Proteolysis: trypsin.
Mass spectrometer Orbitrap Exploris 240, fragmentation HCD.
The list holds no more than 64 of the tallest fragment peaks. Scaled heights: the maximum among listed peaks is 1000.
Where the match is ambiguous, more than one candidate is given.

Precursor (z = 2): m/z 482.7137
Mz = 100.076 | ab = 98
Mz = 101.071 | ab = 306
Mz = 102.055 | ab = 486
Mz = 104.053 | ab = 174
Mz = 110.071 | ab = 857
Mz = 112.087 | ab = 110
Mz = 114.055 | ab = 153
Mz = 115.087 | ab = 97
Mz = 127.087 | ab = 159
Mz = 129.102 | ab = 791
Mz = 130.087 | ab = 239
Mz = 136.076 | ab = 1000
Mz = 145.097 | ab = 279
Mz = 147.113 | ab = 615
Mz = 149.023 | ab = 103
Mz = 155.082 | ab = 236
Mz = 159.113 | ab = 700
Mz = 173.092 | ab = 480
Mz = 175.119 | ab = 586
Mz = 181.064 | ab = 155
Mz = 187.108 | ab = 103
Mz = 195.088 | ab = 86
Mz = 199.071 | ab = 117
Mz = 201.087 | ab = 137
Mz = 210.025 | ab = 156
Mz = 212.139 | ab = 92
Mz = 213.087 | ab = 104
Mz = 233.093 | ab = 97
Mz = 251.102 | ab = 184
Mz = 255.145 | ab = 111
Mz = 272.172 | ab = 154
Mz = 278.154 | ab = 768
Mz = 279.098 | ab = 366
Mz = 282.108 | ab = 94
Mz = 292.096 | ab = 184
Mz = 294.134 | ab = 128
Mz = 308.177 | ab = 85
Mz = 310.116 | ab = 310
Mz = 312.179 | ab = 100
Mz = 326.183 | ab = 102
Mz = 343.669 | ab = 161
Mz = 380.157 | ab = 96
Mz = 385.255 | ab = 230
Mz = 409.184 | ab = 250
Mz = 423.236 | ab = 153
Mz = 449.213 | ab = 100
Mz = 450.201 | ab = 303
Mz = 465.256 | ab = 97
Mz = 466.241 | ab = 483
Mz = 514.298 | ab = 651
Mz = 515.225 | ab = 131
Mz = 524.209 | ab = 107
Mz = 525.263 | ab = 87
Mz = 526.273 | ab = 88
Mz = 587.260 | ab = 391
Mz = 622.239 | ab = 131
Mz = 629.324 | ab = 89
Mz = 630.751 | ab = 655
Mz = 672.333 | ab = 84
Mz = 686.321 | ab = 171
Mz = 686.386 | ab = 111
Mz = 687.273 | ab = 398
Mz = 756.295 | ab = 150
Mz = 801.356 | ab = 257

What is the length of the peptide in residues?
Number of residues: 8.

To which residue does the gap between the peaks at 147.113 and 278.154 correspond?
The gap equals 131.041 and corresponds to methionine (M), which has a residue mass of 131.040.

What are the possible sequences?
YDVHGDMK (confident)

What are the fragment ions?
y_1 147.113; y_2 278.154; y_4 450.201; y_5 587.260; y_5^2 294.134; y_6^2 343.669; y_7 801.356; b_2 279.098; b_4 515.225; b_6 687.273; y_1-H2O 129.102; y_1-NH3 130.087; a_2 251.102; int HGD 310.116; int DVHG 409.184; imm(M) 104.053; imm(H) 110.071; imm(Y) 136.076